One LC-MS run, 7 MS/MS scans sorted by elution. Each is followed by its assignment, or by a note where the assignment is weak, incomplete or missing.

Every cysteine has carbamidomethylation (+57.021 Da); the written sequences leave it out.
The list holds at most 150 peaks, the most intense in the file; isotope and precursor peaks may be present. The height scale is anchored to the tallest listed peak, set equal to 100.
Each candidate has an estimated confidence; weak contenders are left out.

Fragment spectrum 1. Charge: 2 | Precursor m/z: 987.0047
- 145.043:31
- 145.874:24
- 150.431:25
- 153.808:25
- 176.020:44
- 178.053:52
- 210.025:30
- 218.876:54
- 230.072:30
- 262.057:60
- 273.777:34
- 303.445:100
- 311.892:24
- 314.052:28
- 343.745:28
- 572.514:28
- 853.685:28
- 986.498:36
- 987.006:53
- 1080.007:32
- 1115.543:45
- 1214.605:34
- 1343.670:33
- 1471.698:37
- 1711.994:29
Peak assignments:
- 1115.543: y11
- 1214.605: y12
- 1343.670: y13
- 1471.698: y14
- 986.498: p(2+)
- 987.006: p(2+) 13C
Shortlist:
1) TTKAVQEVADASETPAPTR picked at isotope +1 (low)

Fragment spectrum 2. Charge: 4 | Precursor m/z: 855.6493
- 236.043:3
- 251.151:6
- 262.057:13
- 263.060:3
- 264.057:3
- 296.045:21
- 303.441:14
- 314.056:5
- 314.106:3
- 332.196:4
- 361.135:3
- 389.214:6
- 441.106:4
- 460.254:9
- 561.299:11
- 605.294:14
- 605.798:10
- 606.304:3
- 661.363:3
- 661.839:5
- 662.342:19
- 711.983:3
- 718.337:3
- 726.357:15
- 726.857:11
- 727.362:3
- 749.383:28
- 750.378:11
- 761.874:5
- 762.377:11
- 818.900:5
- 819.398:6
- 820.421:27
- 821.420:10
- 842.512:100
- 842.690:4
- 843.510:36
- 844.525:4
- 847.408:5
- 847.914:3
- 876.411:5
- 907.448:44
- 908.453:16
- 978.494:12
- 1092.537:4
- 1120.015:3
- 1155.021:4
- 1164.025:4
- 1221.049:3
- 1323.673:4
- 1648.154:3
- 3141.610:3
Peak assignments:
- 332.196: y4
- 389.214: y5
- 460.254: y6
- 561.299: y7
- 662.342: y8
- 749.383: y9
- 820.421: y10
- 907.448: y11
- 978.494: y12
- 1092.537: y13
- 251.151: b2
- 605.294: b10(2+)
- 661.839: b11(2+)
- 726.357: b12(2+)
- 761.874: b13(2+)
- 818.900: b14(2+)
- 847.408: b15(2+)
- 1120.015: b22(2+)
- 661.363: b5-18
- 1155.021: b23-17(2+)
- 361.135: internal TGSD
- 605.798: b10(2+) 13C
- 606.304: b10(2+) 13C2
- 726.857: b12(2+) 13C
- 727.362: b12(2+) 13C2
- 762.377: b13(2+) 13C
- 819.398: b14(2+) 13C
- 821.420: y10 13C
- 847.914: b15(2+) 13C
- 908.453: y11 13C
Shortlist:
1) HLYKHSWDAALEANGGGTGSDASNASASTTAGGGAK picked at isotope +2 (medium)
2) HLYKHSWDAALEAN(+0.98)GGGTGSDASNASASTTAGGGAK picked at isotope +1 (very low)
The 1 Da shift has two readings: isotope or deamidation.

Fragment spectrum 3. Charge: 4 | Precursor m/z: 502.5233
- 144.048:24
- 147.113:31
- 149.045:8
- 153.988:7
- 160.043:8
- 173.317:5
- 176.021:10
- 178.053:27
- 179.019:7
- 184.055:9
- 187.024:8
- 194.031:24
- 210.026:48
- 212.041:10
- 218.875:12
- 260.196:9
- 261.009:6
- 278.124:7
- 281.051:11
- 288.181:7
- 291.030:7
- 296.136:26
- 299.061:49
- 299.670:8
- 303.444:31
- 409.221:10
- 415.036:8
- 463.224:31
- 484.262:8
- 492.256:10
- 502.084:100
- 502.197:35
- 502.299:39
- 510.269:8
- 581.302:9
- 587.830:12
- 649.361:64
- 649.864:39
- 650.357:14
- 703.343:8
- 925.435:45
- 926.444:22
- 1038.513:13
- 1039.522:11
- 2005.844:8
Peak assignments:
- 147.113: y1
- 260.196: y2
- 649.361: y11(2+)
- 296.136: b3
- 409.221: b4
- 510.269: b5
- 581.302: b6
- 703.343: b13(2+)
- 278.124: b3-18
- 492.256: b5-18
- 649.864: y11(2+) 13C
Shortlist:
1) ASHITAQPEREANLDLIK picked at isotope +1 (fairly high)

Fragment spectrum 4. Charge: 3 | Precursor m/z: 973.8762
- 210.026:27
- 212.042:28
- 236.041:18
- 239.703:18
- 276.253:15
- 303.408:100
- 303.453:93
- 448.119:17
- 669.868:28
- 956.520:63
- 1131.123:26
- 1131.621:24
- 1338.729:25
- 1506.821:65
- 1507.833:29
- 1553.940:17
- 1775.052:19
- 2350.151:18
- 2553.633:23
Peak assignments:
- 956.520: y8
- 1338.729: y12
- 669.868: y12(2+)
- 1506.821: y14
- 1131.123: y22(2+)
- 1131.621: y22(2+) 13C
- 1507.833: y14 13C
Shortlist:
1) LKTITTPETTAALAPAPITAPKPTTEQR picked at isotope +1 (low)

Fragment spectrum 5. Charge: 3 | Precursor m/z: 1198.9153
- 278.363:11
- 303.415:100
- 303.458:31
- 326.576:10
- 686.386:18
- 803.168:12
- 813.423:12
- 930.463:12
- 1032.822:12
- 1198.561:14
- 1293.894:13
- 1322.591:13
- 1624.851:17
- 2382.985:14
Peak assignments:
- 686.386: y6
- 930.463: y8
- 813.423: b7
Shortlist:
1) VQQEATRPVKAYEGLDNEELFEDEDPLETAR picked at isotope +3 (low)

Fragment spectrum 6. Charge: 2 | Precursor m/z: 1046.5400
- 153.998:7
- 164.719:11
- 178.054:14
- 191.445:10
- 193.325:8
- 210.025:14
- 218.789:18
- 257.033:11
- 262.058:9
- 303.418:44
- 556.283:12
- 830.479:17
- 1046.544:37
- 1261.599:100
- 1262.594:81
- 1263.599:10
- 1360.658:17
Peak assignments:
- 556.283: y4
- 1261.599: y10
- 1360.658: y11
- 830.479: b8
- 1262.594: y10 13C
- 1263.599: y10 13C2
Shortlist:
1) VDLGAFKVPEHLNDAYFR picked at isotope +1 (low)

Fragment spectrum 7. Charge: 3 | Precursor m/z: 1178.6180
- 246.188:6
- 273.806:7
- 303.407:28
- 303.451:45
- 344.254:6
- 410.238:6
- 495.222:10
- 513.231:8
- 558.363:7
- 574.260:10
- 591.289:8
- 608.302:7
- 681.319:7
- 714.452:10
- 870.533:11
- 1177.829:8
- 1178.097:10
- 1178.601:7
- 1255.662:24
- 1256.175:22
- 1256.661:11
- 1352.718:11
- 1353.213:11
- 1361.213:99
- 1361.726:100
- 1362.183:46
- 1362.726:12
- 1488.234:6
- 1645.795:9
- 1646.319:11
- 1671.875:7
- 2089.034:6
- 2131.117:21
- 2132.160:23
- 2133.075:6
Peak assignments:
- 558.363: y6
- 714.452: y8
- 870.533: y10
- 2131.117: y20
- 1255.662: y24(2+)
- 1361.213: y27(2+)
- 513.231: b6
- 1488.234: b30(2+)
- 1352.718: y27-17(2+)
- 495.222: b6-18
- 608.302: b7-18
- 1353.213: y27-17(2+) 13C
- 1361.726: y27(2+) 13C
Shortlist:
1) SEAGPALSVPGGPPNAPSYLMYQQLHGVGVGVGVVK picked at isotope +1 (low)

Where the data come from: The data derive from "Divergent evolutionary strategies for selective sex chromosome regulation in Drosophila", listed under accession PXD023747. The sample was obtained from Drosophila virilis. The study asks how the dosage compensation complex selects X-chromosome binding sites in Drosophila virilis compared with D. melanogaster. FLAG-tagged virilis MSL2 was affinity-purified and its interacting proteins identified by label-free mass spectrometry against FLAG-only control pull-downs, with 4 biological replicates each. Recorded for this sample: treatment: FLAG-only control pull-down; extract: anti-FLAG affinity purification, on-bead tryptic digest. The digest was prepared with trypsin. MS instrument: Q Exactive HF | fragmentation: HCD.